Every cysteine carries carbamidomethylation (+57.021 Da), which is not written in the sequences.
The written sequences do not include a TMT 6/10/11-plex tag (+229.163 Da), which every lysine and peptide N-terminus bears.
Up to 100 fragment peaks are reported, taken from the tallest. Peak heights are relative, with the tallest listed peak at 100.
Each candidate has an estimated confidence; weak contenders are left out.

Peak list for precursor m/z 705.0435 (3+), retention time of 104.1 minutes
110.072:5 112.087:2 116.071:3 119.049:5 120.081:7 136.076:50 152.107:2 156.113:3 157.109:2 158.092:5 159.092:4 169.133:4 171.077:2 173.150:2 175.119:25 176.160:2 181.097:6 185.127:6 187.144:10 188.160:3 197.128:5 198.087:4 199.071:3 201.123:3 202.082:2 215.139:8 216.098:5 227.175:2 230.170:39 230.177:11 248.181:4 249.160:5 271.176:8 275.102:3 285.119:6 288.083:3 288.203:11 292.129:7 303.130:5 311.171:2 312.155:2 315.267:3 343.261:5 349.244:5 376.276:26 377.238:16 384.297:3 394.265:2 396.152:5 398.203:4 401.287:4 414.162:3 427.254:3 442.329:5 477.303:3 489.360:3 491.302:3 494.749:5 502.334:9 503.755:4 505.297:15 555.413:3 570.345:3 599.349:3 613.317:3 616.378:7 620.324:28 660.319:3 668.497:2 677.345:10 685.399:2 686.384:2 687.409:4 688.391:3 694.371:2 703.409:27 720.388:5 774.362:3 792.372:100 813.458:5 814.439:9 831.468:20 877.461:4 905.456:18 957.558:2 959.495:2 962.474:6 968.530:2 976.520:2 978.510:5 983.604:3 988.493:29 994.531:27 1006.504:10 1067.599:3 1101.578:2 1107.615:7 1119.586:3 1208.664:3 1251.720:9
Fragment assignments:
  175.12 y1
  288.20 y2
  401.29 y3
  502.33 y4
  616.38 y5
  703.41 y6
  831.47 y7
  994.53 y8
  1107.62 y9
  1208.66 y10
  377.24 b1
  505.30 b2
  620.32 b3
  677.35 b4
  792.37 b5
  905.46 b6
  1006.50 b7
  1119.59 b8
  157.11 y1-H2O
  158.09 y1-NH3
  271.18 y2-NH3
  599.35 y5-NH3
  685.40 y6-H2O
  686.38 y6-NH3
  813.46 y7-H2O
  814.44 y7-NH3
  976.52 y8-H2O
  660.32 b4-NH3
  774.36 b5-H2O
  988.49 b7-H2O
  1101.58 b8-H2O
  349.24 a1
  477.30 a2
  877.46 a6
  978.51 a7
  187.14 int LT-CO
  197.13 int LT-H2O
  198.09 int QS-H2O
  202.08 int SN
  215.14 int LT
  216.10 int QS
  227.18 int IL
  285.12 int SNT-H2O
  288.08 int DGD
  292.13 int YQ
  303.13 int SNT
  112.09 immonium R-NH3
  120.08 immonium F
  136.08 immonium Y
  230.17 intact tag
Peptide call: FQDGDLTLYQSNTILR [near certain, 99%]
Mods: only the fixed ones
Elemental formula: C91[13C]4H150N23[15N]O30
Calculated mass: 2112.1054 Da
Error: +1.5 ppm
Share of listed intensity explained: 74%
Backbone bonds with an ion: 15 of 15
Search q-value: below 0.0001

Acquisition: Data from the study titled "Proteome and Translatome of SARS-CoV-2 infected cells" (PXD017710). The biological source of the sample is Homo sapiens. Sample conditions: run type: fraction series; material: cells; fraction: 4. The digestion used trypsin. Instrument: Q Exactive HF, HCD.